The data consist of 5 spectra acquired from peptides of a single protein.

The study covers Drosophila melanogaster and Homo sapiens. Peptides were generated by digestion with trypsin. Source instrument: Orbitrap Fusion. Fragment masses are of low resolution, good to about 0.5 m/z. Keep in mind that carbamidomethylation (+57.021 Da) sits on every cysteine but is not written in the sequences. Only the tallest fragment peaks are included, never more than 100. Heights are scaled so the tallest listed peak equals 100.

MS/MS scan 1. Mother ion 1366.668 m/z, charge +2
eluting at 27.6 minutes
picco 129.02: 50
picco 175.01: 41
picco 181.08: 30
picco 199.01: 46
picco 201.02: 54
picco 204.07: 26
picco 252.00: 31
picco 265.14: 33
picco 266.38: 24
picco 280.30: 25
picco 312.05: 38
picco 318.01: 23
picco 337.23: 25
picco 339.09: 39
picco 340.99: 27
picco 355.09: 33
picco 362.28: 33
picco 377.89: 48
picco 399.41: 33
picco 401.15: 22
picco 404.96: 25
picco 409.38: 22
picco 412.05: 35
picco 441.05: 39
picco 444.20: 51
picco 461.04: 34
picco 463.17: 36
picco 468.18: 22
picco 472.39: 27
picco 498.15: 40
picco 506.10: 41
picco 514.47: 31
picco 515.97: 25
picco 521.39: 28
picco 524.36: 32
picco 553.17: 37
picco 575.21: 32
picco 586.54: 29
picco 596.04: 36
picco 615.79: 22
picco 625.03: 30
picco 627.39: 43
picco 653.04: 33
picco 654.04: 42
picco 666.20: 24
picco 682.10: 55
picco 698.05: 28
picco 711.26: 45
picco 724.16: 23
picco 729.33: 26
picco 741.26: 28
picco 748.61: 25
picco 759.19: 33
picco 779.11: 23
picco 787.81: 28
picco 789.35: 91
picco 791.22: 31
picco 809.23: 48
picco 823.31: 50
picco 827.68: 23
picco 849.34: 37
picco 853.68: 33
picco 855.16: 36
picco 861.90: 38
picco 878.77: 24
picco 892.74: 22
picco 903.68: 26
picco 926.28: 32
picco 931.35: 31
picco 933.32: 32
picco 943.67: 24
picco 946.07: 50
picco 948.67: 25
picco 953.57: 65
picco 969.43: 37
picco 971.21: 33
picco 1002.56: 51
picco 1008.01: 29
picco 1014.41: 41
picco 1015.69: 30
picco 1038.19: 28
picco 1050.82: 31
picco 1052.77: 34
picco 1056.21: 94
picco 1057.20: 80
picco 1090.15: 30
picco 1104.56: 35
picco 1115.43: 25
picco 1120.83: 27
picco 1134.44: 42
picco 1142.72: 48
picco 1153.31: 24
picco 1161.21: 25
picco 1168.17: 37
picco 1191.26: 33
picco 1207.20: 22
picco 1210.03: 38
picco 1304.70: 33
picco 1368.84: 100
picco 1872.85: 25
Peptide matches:
- SILSDDCHQPTTSETEAATILTTIK (0.99)
Annotated peaks:
ion	m/z
y1-H2O	129.02
b2	201.02
b4	401.15
b5-H2O	498.15
b5	515.97
y5	575.21
y7	789.35
b7	791.22
y9	931.35
b9-H2O	1038.19
b9	1056.21
b9 iso1	1057.20
b10	1153.31
y22²⁺	1210.03
b17	1872.85

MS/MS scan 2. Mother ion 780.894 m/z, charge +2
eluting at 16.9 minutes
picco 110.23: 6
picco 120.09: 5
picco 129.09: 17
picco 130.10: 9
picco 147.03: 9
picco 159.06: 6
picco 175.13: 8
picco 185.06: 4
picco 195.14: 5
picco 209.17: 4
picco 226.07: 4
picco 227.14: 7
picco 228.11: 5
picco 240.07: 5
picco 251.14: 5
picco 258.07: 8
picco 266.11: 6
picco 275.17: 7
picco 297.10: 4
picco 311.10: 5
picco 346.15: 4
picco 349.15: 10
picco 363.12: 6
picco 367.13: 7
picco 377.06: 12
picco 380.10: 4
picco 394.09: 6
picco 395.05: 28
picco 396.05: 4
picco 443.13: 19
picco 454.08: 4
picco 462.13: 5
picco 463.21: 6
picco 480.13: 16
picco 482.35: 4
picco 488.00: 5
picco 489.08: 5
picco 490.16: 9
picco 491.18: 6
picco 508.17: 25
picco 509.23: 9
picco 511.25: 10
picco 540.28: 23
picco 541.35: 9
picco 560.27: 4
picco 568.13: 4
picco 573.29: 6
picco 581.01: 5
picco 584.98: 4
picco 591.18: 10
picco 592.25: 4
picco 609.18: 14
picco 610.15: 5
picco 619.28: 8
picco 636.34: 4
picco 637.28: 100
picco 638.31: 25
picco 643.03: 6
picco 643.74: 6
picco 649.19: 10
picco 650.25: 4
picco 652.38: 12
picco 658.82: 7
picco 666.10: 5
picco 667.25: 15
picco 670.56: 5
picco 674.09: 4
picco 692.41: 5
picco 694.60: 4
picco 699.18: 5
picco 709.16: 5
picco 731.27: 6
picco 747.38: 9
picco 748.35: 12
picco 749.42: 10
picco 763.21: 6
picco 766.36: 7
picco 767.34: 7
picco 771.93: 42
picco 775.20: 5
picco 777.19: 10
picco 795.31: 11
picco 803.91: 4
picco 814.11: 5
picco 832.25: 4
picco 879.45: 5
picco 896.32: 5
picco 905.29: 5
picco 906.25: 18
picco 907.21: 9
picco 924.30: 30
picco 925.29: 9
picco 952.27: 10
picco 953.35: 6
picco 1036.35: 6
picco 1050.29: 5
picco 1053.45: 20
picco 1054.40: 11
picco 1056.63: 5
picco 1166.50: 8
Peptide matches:
- EGAHLTWEPPPAQK (0.99)
Annotated peaks:
ion	m/z
y1	147.03
b3-H2O	240.07
y2	275.17
y3	346.15
a4	367.13
b4-H2O	377.06
b4	395.05
b4 iso1	396.05
y4	443.13
a5	480.13
b5-H2O	490.16
b5	508.17
b5 iso1	509.23
b9²⁺	511.25
y5	540.28
y5 iso1	541.35
b6-H2O	591.18
b6-H2O iso1	592.25
b6	609.18
b6 iso1	610.15
y6-H2O	619.28
y6	637.28
y6 iso1	638.31
y11²⁺	652.38
y7-H2O	748.35
y7	766.36
precursor-H2O²⁺	771.93
b7-H2O	777.19
b7	795.31
a8	896.32
b8-H2O	906.25
b8-H2O iso1	907.21
b8	924.30
b8 iso1	925.29
y8	952.27
y8 iso1	953.35
y9	1053.45
y9 iso1	1054.40
y10	1166.50

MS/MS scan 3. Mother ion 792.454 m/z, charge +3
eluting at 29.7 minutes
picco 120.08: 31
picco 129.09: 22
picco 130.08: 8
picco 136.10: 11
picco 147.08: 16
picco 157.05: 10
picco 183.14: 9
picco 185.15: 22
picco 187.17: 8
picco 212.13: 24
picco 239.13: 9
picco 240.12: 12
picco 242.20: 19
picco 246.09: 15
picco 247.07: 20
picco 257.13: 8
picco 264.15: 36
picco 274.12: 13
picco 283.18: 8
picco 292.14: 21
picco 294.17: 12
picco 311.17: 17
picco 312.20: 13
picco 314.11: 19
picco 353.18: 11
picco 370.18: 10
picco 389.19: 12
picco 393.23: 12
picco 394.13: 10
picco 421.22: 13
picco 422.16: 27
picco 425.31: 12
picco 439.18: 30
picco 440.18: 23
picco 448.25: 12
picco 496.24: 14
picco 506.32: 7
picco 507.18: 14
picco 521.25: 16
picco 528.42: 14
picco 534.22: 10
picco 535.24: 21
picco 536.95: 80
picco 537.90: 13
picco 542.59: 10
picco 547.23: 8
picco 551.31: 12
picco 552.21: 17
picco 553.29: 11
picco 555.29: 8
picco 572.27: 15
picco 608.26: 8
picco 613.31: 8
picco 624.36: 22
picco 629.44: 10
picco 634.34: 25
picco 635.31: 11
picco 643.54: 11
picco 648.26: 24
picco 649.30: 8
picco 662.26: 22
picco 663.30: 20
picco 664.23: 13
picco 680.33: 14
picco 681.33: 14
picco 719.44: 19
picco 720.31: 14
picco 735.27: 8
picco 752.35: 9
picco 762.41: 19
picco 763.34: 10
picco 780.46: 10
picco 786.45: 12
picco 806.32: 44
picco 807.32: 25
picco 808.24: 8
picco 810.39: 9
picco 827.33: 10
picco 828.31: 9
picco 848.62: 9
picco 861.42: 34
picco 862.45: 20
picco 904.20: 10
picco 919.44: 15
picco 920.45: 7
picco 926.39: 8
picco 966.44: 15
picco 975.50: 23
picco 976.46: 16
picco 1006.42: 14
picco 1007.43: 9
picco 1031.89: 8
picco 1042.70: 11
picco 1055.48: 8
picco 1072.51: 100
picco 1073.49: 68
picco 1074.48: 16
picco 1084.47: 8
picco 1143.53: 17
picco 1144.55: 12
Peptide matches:
- QYFIQKPLTLAPNVQLQFVK (0.99)
Annotated peaks:
ion	m/z
imm. F	120.08
y1-H2O	129.09
imm. Y	136.10
y1	147.08
y2	246.09
a2	264.15
b2	292.14
y3	393.23
b3-NH3	422.16
b3	439.18
y4	521.25
b4-H2O	534.22
b4-NH3	535.24
y9²⁺	536.95
b4	552.21
y10²⁺	572.27
y5	634.34
y5 iso1	635.31
b5-H2O	662.26
b5	680.33
y6	762.41
y6 iso1	763.34
y15²⁺	848.62
y7	861.42
y7 iso1	862.45
y8	975.50
y8 iso1	976.46
y18²⁺	1042.70
y9	1072.51
y9 iso1	1073.49
y10	1143.53
y10 iso1	1144.55

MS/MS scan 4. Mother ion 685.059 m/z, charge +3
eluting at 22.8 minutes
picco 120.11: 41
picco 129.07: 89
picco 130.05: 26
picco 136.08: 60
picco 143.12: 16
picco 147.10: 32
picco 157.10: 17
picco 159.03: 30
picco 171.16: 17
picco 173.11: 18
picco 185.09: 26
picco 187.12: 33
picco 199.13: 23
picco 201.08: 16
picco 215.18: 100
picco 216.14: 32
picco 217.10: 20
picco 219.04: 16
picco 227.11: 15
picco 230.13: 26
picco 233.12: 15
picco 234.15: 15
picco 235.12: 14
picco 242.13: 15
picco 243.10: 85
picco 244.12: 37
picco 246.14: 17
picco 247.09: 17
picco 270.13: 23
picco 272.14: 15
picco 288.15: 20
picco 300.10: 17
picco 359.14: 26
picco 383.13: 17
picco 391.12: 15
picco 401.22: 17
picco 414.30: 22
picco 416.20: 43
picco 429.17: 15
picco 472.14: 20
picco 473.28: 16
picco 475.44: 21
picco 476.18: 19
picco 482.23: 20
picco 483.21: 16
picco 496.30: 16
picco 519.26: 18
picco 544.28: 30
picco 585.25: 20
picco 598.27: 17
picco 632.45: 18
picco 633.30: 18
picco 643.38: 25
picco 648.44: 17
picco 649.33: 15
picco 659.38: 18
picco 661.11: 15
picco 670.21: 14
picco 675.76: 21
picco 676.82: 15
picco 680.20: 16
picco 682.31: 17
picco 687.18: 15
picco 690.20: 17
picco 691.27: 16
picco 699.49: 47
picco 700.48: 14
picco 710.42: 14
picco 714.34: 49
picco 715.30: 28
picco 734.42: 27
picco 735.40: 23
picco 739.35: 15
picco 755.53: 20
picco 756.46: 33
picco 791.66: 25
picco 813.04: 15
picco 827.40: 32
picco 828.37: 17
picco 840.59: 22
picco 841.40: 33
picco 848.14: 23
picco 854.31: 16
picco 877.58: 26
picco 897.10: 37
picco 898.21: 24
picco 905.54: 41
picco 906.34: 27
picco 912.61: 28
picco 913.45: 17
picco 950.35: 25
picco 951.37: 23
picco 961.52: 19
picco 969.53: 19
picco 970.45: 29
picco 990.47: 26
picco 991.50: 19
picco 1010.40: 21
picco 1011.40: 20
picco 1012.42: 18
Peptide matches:
- TKEIIEYSVYLAVKPTAK (0.99)
Annotated peaks:
ion	m/z
y1-H2O	129.07
imm. Y	136.08
y1	147.10
y2-NH3	201.08
b2	230.13
b3	359.14
y4	416.20
b4	472.14
y5	544.28
b5	585.25
y6	643.38
b11²⁺ or y12²⁺	670.21
b6 or y7	714.34
b13²⁺	755.53
y14²⁺	791.66
y8	827.40
y8 iso1	828.37
y15²⁺	848.14
y16²⁺	912.61
y9	990.47
y9 iso1	991.50

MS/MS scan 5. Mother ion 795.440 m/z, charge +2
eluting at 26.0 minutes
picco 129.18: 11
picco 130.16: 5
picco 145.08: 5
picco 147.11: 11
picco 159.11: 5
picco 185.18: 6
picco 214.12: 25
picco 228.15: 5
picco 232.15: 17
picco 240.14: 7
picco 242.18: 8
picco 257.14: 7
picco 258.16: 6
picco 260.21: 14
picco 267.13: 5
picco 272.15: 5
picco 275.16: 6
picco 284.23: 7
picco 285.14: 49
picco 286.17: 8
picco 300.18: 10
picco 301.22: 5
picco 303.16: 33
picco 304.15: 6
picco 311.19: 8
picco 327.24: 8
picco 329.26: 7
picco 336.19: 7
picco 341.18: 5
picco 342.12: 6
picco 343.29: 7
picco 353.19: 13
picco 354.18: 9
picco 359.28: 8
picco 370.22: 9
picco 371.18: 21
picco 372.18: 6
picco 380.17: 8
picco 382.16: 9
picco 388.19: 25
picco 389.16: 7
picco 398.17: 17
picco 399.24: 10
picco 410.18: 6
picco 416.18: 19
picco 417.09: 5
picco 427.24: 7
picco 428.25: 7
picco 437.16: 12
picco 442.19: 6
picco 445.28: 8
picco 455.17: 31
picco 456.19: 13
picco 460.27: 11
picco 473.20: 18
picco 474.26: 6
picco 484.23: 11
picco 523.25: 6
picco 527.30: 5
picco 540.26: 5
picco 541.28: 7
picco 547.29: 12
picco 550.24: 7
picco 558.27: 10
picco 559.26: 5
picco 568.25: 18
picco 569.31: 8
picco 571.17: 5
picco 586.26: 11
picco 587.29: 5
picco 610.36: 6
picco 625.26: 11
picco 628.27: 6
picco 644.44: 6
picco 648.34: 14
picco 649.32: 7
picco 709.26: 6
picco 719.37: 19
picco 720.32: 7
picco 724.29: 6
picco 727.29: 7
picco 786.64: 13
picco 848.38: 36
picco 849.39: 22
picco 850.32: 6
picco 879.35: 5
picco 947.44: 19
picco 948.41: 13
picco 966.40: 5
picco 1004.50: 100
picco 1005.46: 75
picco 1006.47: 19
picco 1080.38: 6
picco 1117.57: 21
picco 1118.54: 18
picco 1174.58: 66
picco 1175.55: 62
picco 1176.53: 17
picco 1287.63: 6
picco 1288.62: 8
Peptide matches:
- SGSALGLGVEATSTVLK (0.99)
Annotated peaks:
ion	m/z
b2	145.08
y1	147.11
b3-H2O	214.12
b3	232.15
y2-H2O	242.18
y2	260.21
a4	275.16
b4-H2O	285.14
b4	303.16
y3-H2O	341.18
y3-NH3	342.12
y3	359.28
a5	388.19
b5-H2O	398.17
b5	416.18
b5 iso1	417.09
y4-H2O	442.19
a6	445.28
b6-H2O	455.17
b6-H2O iso1	456.19
y4	460.27
b6	473.20
y5	547.29
a7	558.27
b7-H2O	568.25
b7-H2O iso1	569.31
b7	586.26
b7 iso1	587.29
b8-H2O	625.26
y13²⁺	644.44
y6	648.34
y6 iso1	649.32
y7	719.37
y7 iso1	720.32
b9-H2O	724.29
precursor-H2O²⁺	786.64
y8	848.38
y8 iso1	849.39
y9	947.44
y9 iso1	948.41
y10	1004.50
y10 iso1	1005.46
y11	1117.57
y11 iso1	1118.54
y12	1174.58
y13	1287.63

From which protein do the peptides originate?
Host cell factor (Hcf, Q9V4C8, Drosophila melanogaster).

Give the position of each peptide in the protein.
SGSALGLGVEATSTVLK (477-493), QYFIQKPLTLAPNVQLQFVK (689-708), SILSDDCHQPTTSETEAATILTTIK (1116-1140), EGAHLTWEPPPAQK (1358-1371), TKEIIEYSVYLAVKPTAK (1372-1389).

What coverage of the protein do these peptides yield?
94/1500 residues (6%).